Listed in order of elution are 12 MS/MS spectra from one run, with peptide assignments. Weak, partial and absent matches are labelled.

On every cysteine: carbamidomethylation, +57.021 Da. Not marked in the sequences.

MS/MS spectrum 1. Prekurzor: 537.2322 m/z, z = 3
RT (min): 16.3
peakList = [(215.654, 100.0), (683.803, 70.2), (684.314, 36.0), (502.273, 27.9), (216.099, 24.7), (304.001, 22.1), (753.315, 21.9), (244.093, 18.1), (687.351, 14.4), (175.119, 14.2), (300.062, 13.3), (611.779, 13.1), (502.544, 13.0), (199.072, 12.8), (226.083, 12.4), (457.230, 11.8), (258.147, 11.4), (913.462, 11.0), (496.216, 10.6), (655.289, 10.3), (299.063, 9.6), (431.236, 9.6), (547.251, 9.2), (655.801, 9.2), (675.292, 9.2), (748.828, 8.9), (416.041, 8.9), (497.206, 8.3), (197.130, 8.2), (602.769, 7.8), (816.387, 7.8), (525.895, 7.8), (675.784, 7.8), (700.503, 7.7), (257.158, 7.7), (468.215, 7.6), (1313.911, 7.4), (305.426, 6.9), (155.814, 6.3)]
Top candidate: NEGSESAPEGQAQQR + a sodium ion in place of a proton (+21.982 Da) (site open)
Estimated confidence: fairly high
Assignments:
| m/z | ion |
|---|---|
| 175.119 | y1+ +R |
| 431.236 | y3+ +QQ |
| 502.273 | y4+ +A |
| 687.351 | y6+ +GQ |
| 816.387 | y7+ +E |
| 913.462 | y8+ +P |
| 457.230 | y8++ |
| 611.779 | y11++ +E[+21.9819]SA |
| 655.289 | y12++ +S |
| 683.803 | y13++ +G |
| 244.093 | b2+ +NE |
| 602.769 | y11-H2O++ |
| 675.292 | y13-NH3++ |
| 226.083 | b2-H2O+ |
| 216.099 | a2+ |

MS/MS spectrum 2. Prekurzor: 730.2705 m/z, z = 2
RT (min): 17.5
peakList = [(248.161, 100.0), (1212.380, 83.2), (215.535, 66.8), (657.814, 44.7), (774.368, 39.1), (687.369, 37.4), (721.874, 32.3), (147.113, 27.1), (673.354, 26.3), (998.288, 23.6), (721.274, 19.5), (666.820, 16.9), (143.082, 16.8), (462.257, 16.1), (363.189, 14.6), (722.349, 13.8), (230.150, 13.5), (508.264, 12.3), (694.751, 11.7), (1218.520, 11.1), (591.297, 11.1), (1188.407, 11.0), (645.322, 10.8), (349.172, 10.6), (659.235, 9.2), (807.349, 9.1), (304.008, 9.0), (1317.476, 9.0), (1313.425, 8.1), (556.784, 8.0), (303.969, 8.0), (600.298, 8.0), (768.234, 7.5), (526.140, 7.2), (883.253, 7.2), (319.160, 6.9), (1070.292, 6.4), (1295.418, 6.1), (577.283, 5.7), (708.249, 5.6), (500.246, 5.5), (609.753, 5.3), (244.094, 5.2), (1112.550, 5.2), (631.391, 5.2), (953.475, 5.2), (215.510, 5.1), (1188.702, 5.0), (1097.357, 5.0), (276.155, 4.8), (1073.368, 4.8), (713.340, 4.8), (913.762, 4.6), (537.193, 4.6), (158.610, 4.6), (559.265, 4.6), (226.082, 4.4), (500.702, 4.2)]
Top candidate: AAEDDEDDDVDTK plus a sodium ion in place of a proton (+21.982 Da), site not determined
Estimated confidence: fairly high
Assignments:
| m/z | ion |
|---|---|
| 147.113 | y1+ +K |
| 248.161 | y2+ +T |
| 363.189 | y3+ +D |
| 462.257 | y4+ +V |
| 577.283 | y5+ +D |
| 807.349 | y7+ +DD |
| 537.193 | y9++ +D[+21.9819]E |
| 1188.407 | y10+ +D |
| 1317.476 | y11+ +E |
| 659.235 | y11++ |
| 694.751 | y12++ +A |
| 143.082 | b2+ +AA |
| 768.234 | b7+ |
| 883.253 | b8+ +D |
| 998.288 | b9+ +D |
| 1097.357 | b10+ +V |
| 1212.380 | b11+ +D |
| 1313.425 | b12+ +T |
| 230.150 | y2-H2O+ |
| 559.265 | y5-H2O+ |
| 1295.418 | b12-H2O+ |
| 721.274 | precursor-H2O++ |

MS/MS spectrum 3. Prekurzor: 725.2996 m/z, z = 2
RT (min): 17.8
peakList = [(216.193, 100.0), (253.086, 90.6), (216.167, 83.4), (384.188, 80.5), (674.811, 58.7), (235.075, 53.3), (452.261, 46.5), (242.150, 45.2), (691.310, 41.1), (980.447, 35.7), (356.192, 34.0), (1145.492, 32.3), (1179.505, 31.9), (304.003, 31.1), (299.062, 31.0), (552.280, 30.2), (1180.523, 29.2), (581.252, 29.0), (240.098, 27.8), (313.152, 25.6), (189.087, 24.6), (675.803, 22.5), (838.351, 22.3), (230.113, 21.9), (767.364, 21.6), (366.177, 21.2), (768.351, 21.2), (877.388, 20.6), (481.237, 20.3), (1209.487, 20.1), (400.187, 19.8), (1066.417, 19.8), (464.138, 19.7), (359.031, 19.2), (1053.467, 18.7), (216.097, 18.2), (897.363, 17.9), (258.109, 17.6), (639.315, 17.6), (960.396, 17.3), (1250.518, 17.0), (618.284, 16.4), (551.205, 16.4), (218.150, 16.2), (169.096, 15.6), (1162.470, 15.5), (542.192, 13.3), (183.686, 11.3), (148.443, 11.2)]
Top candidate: APNTPASGANGDGSM[+15.9949]S
Estimated confidence: high
Modified residues: oxidation on M15
Chemical formula: C55H88N18O26S
Bond coverage: 8 of 15
Peptide ends: one end was not made by the enzyme
Assignments:
| m/z | ion |
|---|---|
| 253.086 | y2+ +M[+15.9949]S |
| 1066.417 | y12+ |
| 169.096 | b2+ +AP |
| 384.188 | b4+ +NT |
| 481.237 | b5+ +P |
| 552.280 | b6+ +A |
| 639.315 | b7+ +S |
| 767.364 | b9+ +GA |
| 1053.467 | b12+ +NGD |
| 189.087 | y2-CH4SO+ |
| 235.075 | y2-H2O+ |
| 366.177 | b4-H2O+ |
| 1179.505 | b14-H2O+ |
| 356.192 | a4+ |
| 216.097 | internal-ASG |
| 313.152 | internal-PNT |

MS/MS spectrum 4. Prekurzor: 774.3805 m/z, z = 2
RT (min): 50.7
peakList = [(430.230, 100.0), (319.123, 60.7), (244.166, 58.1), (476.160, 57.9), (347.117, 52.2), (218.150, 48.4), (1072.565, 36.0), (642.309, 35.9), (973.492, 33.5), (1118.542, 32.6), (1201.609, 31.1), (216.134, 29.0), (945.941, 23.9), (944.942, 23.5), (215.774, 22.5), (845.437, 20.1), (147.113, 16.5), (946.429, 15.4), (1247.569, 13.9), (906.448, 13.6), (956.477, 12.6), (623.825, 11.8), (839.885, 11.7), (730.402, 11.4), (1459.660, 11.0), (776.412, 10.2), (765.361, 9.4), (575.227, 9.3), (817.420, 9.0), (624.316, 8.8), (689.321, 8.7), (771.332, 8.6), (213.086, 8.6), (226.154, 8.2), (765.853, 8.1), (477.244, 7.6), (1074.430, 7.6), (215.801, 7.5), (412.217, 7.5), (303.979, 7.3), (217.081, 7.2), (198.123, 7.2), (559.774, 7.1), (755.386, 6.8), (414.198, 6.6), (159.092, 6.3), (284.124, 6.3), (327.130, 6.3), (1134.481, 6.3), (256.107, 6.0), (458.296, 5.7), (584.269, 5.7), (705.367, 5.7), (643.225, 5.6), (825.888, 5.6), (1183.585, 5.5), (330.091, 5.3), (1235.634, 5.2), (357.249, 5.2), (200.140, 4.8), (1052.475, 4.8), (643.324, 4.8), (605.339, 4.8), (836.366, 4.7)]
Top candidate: WDKPEHIPDPDAK
Estimated confidence: high
Modified residues: none
Chemical formula: C70H102N18O22
Bond coverage: 5 of 12
Peptide ends: one end was not made by the enzyme
Assignments:
| m/z | ion |
|---|---|
| 147.113 | y1+ +K |
| 218.150 | y2+ +A |
| 430.230 | y4+ +PD |
| 642.309 | y6+ +PD |
| 623.825 | y11++ |
| 906.448 | b7+ |
| 200.140 | y2-H2O+ |
| 412.217 | y4-H2O+ |
| 284.124 | internal-PDA |
| 477.244 | internal-PEHI |
| 689.321 | internal-PEHIPD |
| 159.092 | imm W |

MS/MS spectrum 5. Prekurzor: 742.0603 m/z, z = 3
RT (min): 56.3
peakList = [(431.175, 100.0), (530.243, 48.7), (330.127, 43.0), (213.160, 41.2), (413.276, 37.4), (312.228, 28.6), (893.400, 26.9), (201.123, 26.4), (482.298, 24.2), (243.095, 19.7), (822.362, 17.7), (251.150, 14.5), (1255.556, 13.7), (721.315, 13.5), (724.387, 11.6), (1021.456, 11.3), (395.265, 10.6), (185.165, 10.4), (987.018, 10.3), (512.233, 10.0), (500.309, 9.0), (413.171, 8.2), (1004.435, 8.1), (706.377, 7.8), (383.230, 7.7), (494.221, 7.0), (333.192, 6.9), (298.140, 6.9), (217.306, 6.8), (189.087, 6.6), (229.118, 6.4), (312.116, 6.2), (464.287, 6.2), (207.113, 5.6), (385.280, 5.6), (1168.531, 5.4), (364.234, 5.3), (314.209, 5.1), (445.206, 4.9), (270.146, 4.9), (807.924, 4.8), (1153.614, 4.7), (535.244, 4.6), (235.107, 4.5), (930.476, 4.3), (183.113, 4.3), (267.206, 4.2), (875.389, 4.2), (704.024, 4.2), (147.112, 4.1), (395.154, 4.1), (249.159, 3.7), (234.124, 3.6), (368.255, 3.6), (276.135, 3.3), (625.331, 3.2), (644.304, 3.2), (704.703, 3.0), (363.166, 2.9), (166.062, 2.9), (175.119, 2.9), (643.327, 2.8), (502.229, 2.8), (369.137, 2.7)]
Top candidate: LHLGSTPHNLTEANIHELAR as its M+1 isotope
Estimated confidence: low
Assignments:
| m/z | ion |
|---|---|
| 175.119 | y1+ +R |
| 625.331 | y5+ |
| 1153.614 | y10+ |
| 807.924 | y14++ |
| 930.476 | y17++ +GST |
| 987.018 | y18++ +L |
| 251.150 | b2+ +LH |
| 364.234 | b3+ +L |
| 706.377 | b7+ |

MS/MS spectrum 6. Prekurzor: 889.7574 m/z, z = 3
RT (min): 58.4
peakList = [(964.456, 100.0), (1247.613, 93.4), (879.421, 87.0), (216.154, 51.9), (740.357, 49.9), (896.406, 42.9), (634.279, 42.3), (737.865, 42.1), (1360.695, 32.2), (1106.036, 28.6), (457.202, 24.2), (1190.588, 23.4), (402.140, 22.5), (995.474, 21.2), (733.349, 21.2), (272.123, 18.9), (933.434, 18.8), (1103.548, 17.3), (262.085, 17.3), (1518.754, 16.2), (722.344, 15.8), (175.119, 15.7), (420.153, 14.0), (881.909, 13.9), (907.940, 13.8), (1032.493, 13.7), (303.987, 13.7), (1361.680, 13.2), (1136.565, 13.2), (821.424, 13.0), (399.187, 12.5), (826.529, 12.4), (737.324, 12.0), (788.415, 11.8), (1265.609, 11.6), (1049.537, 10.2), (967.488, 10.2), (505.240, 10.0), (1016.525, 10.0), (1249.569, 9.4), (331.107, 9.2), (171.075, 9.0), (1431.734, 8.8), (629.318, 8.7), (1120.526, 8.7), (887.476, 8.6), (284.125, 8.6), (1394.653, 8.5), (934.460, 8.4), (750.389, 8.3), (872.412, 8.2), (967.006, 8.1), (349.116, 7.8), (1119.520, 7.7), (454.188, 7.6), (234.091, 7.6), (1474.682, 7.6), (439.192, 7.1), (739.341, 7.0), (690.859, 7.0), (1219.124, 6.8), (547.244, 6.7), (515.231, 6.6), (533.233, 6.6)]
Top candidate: DGVGQP[+15.9949]GLP[+15.9949]GP[+15.9949]P[+15.9949]GP[+15.9949]P[+15.9949]GPVVYVSEQDR
Estimated confidence: low
Next best: DGVGQP[+15.9949]GLP[+15.9949]GP[+15.9949]P[+15.9949]GPP[+15.9949]GP[+15.9949]VVYVSEQDR [very low]
Assignments, assuming the first:
| m/z | ion |
|---|---|
| 175.119 | y1+ +R |
| 547.244 | y4+ +EQD |
| 634.279 | y5+ +S |
| 733.349 | y6+ +V |
| 896.406 | y7+ +Y |
| 995.474 | y8+ +V |
| 1361.680 | y12+ |
| 737.865 | y13++ +P[+15.9949] |
| 879.421 | y16++ +P[+15.9949]P[+15.9949]G |
| 907.940 | y17++ +G |
| 964.456 | y18++ +P[+15.9949] |
| 1106.036 | y21++ +P[+15.9949]GL |
| 272.123 | b3+ +DGV |
| 457.202 | b5+ +GQ |
| 740.357 | b8+ +P[+15.9949]GL |
| 439.192 | b5-H2O+ |
| 722.344 | b8-H2O+ |
| 171.075 | internal-P[+15.9949]G |
| 284.125 | internal-P[+15.9949]GP[+15.9949] |

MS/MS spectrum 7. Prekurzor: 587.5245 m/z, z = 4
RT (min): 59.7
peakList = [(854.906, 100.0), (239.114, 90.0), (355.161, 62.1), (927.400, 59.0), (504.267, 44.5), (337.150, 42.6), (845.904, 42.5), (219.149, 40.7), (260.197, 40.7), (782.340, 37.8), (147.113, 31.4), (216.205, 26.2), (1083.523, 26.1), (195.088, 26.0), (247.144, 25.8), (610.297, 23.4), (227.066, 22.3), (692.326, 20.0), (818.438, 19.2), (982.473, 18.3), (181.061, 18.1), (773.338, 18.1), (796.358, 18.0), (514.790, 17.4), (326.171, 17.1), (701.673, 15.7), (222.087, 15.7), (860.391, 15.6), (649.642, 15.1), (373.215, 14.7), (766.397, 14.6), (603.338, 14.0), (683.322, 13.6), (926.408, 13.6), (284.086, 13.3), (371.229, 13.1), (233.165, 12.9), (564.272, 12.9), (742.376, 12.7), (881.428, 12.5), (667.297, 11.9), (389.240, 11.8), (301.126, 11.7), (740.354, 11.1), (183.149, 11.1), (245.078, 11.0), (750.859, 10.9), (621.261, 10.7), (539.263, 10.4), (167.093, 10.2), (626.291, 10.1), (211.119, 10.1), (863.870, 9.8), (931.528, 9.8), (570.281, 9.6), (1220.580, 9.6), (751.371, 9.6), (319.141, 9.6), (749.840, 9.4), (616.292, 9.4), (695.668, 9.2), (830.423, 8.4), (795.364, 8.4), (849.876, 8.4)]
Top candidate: EN[+0.9840]GVTHPIDYHTTDYVDEIK
Estimated confidence: high
Modified residues: deamidation on N2
Chemical formula: C103H151N25O38
Bond coverage: 15 of 19
Assignments:
| m/z | ion |
|---|---|
| 147.113 | y1+ +K |
| 260.197 | y2+ +I |
| 389.240 | y3+ +E |
| 504.267 | y4+ +D |
| 603.338 | y5+ +V |
| 766.397 | y6+ +Y |
| 881.428 | y7+ +D |
| 982.473 | y8+ +T |
| 1083.523 | y9+ +T |
| 1220.580 | y10+ +H |
| 692.326 | y11++ +Y |
| 749.840 | y12++ +D |
| 854.906 | y14++ +PI |
| 570.281 | y14+++ |
| 649.642 | y16+++ +TH |
| 701.673 | y18+++ +GV |
| 245.078 | b2+ +EN[+0.9840] |
| 371.229 | y3-H2O+ |
| 683.322 | y11-H2O++ |
| 845.904 | y14-H2O++ |
| 227.066 | b2-H2O+ |
| 284.086 | b3-H2O+ |
| 621.261 | b6-H2O+ |
| 782.340 | b14-H2O++ |
| 863.870 | b15-H2O++ |
| 211.119 | internal-TH-CO |
| 239.114 | internal-TH |
| 326.171 | internal-PID |
| 626.291 | internal-PIDYH |

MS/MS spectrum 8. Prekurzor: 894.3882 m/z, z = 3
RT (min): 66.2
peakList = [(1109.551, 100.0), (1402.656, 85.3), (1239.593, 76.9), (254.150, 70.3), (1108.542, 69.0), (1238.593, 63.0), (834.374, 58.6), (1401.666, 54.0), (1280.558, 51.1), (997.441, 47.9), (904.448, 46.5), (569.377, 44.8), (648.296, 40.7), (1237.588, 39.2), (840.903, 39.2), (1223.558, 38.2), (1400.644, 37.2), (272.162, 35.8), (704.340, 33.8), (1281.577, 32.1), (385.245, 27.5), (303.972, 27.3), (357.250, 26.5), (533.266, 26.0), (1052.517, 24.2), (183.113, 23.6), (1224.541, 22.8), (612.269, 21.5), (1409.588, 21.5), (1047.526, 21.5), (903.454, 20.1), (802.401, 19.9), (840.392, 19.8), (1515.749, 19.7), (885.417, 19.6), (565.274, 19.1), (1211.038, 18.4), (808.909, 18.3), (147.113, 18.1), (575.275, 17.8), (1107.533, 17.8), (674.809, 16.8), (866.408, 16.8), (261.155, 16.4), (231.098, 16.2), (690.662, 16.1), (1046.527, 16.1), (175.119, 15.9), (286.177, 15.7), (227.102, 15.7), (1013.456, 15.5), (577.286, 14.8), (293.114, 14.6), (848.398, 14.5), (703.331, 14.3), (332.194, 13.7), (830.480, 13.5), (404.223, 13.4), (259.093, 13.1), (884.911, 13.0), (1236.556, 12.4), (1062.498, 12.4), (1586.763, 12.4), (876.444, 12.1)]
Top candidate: EEPRAPWM[+15.9949]EQEGPEYWDEQTR as its M+2 isotope
Estimated confidence: high
Modified residues: oxidation on M8
Chemical formula: C116H163N31O41S
Bond coverage: 12 of 20
Assignments:
| m/z | ion |
|---|---|
| 175.119 | y1+ +R |
| 404.223 | y3+ +QT |
| 533.266 | y4+ +E |
| 648.296 | y5+ +D |
| 834.374 | y6+ +W |
| 997.441 | y7+ +Y |
| 612.269 | y9++ +PE |
| 1280.558 | y10+ +G |
| 1409.588 | y11+ +E |
| 1211.038 | y19++ |
| 259.093 | b2+ +EE |
| 866.408 | b7+ |
| 1013.456 | b8+ +M[+15.9949] |
| 565.274 | b5-H2O+ |
| 848.398 | b7-H2O+ |
| 231.098 | a2+ |

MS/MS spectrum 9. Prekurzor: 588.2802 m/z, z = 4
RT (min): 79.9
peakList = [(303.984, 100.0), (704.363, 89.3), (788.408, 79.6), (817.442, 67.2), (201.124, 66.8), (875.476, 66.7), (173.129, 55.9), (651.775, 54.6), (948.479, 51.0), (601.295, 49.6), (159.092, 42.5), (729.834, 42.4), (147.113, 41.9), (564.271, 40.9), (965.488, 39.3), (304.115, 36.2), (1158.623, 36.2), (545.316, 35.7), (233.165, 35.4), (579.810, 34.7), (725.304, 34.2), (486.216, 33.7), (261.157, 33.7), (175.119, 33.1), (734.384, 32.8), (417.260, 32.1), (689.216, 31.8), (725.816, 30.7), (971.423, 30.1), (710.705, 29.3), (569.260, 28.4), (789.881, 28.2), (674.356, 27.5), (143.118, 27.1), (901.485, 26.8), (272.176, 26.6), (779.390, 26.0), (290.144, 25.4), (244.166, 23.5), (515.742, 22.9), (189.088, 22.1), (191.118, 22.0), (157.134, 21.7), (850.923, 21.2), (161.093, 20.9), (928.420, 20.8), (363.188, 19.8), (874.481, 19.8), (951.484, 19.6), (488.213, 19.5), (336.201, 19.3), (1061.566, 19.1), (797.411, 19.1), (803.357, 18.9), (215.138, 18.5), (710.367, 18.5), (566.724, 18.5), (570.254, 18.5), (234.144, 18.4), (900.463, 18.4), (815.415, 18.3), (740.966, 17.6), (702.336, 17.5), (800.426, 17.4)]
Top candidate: not identified

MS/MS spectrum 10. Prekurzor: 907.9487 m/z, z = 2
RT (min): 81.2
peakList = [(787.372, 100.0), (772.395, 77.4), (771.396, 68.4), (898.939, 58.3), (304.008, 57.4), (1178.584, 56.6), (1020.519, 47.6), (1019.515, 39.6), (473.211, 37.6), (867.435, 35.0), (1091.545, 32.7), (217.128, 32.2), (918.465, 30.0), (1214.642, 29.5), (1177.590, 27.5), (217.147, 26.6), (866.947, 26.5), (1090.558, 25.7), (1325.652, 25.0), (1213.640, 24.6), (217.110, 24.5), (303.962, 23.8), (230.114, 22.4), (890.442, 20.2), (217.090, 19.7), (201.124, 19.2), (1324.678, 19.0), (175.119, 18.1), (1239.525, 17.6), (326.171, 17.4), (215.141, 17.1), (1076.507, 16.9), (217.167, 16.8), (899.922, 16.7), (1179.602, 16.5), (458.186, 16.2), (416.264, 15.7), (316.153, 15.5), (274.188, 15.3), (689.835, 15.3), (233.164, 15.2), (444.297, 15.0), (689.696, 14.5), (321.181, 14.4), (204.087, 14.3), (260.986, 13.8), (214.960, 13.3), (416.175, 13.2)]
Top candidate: QTLM[+15.9949]FSATFPEEIQR as its M+1 isotope
Estimated confidence: high
Modified residues: oxidation on M4
Chemical formula: C80H124N20O26S
Bond coverage: 9 of 14
Assignments:
| m/z | ion |
|---|---|
| 175.119 | y1+ +R |
| 416.264 | y3+ +IQ |
| 771.396 | y6+ +PEE |
| 918.465 | y7+ +F |
| 1019.515 | y8+ +T |
| 1090.558 | y9+ +A |
| 1177.590 | y10+ +S |
| 1324.678 | y11+ +F |
| 230.114 | b2+ +QT |
| 326.171 | b3-NH3+ |
| 473.211 | b4-NH3+ |
| 898.939 | precursor-NH3++ |
| 772.395 | y6+ isotope |
| 1020.519 | y8+ isotope |
| 1178.584 | y10+ isotope |

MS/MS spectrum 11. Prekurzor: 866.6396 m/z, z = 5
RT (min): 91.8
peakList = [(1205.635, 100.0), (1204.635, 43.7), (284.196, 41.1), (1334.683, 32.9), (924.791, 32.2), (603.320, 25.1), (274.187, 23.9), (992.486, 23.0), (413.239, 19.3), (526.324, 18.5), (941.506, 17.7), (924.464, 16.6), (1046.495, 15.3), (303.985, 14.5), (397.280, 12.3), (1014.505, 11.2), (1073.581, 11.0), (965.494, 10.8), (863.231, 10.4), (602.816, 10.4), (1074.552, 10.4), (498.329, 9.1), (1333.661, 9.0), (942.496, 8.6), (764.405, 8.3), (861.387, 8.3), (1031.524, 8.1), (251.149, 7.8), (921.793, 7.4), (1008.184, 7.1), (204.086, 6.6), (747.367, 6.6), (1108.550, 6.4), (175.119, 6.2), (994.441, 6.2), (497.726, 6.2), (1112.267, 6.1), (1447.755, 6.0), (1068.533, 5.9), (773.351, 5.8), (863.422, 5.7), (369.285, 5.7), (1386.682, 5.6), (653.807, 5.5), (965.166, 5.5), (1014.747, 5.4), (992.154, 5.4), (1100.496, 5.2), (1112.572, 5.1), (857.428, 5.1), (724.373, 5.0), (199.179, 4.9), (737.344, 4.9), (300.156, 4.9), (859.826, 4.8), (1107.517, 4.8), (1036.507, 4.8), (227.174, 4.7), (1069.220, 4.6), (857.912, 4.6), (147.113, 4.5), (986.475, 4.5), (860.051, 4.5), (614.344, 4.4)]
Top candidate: LHDEEIQELQAQIQEQHVQIDM[+15.9949]DVSKPDLTAALRDVR as its M+2 isotope
Estimated confidence: low
Next best: LHDEEIQELQAQIQEQHVQIDMDVSKP[+15.9949]DLTAALRDVR as its M+2 isotope [very low]
Assignments, assuming the first:
| m/z | ion |
|---|---|
| 175.119 | y1+ +R |
| 274.187 | y2+ +V |
| 965.166 | y25+++ |
| 1031.524 | y27+++ +AQ |
| 251.149 | b2+ +LH |
| 737.344 | b6+ |
| 994.441 | b8+ +QE |
| 497.726 | b8++ |
| 1107.517 | b9+ +L |
| 653.807 | b11++ +QA |
| 965.494 | y25+++ isotope |

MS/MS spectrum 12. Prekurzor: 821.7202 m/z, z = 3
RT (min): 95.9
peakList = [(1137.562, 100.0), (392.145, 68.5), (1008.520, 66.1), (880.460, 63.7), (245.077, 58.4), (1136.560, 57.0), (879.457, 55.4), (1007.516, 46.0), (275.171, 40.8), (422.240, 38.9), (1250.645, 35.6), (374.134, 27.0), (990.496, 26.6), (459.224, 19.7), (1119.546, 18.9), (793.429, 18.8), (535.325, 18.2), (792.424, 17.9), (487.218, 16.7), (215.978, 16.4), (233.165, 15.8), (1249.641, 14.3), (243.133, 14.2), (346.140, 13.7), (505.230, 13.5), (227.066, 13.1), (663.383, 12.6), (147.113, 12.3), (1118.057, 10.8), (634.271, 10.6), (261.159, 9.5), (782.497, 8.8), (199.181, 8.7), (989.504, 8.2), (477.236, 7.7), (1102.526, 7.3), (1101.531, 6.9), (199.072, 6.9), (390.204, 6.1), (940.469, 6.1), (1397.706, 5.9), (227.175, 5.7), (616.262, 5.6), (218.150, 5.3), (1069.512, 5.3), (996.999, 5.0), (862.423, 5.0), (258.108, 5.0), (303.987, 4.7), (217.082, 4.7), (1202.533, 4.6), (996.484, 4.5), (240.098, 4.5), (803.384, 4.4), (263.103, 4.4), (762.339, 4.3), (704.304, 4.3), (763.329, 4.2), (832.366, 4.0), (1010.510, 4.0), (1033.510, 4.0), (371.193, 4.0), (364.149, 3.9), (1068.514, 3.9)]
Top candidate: no peptide assigned

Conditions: Organism of origin: Bos taurus. Experimental condition: material: testes parenchyma. Enzymatic digestion was performed using trypsin. MS instrument: Q Exactive | fragmentation: HCD.